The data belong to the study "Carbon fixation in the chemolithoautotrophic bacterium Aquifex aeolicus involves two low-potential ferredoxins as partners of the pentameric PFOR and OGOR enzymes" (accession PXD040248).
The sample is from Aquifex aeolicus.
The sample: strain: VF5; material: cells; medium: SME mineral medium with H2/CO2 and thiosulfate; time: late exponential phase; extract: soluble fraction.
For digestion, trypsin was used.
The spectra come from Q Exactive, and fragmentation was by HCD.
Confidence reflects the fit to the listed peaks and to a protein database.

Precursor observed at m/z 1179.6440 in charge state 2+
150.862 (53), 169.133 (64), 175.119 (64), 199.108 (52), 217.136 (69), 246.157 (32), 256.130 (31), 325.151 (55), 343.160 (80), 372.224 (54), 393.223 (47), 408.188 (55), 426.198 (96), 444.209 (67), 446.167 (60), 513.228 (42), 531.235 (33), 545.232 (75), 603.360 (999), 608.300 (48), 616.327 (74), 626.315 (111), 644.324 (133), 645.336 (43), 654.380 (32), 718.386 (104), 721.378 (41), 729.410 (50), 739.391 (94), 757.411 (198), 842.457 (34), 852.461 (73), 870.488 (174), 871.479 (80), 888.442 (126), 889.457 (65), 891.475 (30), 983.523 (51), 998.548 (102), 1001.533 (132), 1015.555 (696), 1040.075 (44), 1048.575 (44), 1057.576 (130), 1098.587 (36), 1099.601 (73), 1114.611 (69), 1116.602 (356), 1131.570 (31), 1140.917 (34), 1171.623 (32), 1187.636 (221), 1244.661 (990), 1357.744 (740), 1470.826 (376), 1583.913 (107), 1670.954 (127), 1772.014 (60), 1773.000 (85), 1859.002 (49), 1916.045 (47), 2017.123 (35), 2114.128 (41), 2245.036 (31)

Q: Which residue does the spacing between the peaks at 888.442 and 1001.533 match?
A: The interval measures 113.091 and matches leucine or isoleucine (L/I), residue mass 113.084.

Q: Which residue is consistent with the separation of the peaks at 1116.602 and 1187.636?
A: A gap of 71.034 fits alanine (A), residue mass 71.037.

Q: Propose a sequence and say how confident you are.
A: LMPTGSTSLILGATPSIDPIFAR (confidence 0.99)

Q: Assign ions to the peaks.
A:
  175.119 y1
  199.108 int. PT
  217.136 a2
  246.157 y2
  256.130 int. PTG
  343.160 int. PTGS
  393.223 y3
  444.209 int. PTGST
  603.360 y5
  718.386 y6
  888.442 b9
  983.523 b10-H2O
  1001.533 b10
  1015.555 y9
  1048.575 y21-H2O^2
  1057.576 y21^2
  1098.587 y10-H2O
  1114.611 b11
  1116.602 y10
  1187.636 y11
  1244.661 y12
  1357.744 y13
  1470.826 y14
  1583.913 y15
  1670.954 y16
  1916.045 y19
  2114.128 y21

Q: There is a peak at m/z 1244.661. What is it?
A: The annotation at m/z 1244.661 is y12, which stands for the last 12 residues (GATPSIDPIFAR), charge 1+.

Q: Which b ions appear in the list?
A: b9, b10 and b11.

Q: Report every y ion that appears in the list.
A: y1, y2, y3, y5, y6, y9, y10, y11, y12, y13, y14, y15, y16, y19 and y21.